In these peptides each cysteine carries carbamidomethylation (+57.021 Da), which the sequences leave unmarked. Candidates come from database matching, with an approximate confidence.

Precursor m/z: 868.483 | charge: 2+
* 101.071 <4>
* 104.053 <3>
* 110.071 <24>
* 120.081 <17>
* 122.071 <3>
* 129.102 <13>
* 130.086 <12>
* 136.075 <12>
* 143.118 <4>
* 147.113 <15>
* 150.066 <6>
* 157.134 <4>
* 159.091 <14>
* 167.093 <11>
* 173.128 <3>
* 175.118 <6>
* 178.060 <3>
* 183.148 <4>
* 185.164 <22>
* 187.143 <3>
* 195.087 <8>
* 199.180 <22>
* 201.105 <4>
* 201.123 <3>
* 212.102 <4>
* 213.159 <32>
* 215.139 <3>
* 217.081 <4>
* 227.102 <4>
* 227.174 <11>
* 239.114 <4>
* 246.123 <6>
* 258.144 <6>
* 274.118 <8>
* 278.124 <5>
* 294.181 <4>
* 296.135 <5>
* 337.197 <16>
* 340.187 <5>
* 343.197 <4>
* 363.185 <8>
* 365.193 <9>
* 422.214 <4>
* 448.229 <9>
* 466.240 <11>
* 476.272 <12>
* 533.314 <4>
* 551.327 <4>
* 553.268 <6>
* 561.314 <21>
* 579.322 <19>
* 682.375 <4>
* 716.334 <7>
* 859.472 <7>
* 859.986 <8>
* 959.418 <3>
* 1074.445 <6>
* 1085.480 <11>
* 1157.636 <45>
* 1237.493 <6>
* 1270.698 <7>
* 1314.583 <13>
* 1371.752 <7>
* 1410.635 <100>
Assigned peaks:
- 147.113: y1 +K
- 363.185: y3 +SE
- 476.272: y4 +L
- 1157.636: y10
- 1371.752: y12 +TL
- 365.193: b4
- 466.240: b5 +T
- 579.322: b6 +L
- 129.102: y1-H2O
- 130.086: y1-NH3
- 258.144: y2-H2O
- 448.229: b5-H2O
- 561.314: b6-H2O
- 143.118: a2
- 337.197: a4
- 551.327: a6
- 859.472: precursor-H2O(2+)
- 278.124: internal GHT-H2O
- 296.135: internal GHT
- 340.187: internal LPE
- 343.197: internal LTQ
- 682.375: internal PELTQL
- 101.071: imm Q
- 110.071: imm H
First choice: GLGHTLPELTQLLSEK 0.90
Calculated monoisotopic mass: 1734.9516 Da
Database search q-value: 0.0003
Precursor neutral mass: 1734.951 Da
Order taken from the database: G1-H4, P7-L12, S14-E15

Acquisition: The protease here was trypsin. MS used: Q Exactive. Fragment peaks have been charge-reduced to 1+ wherever their charge could be determined.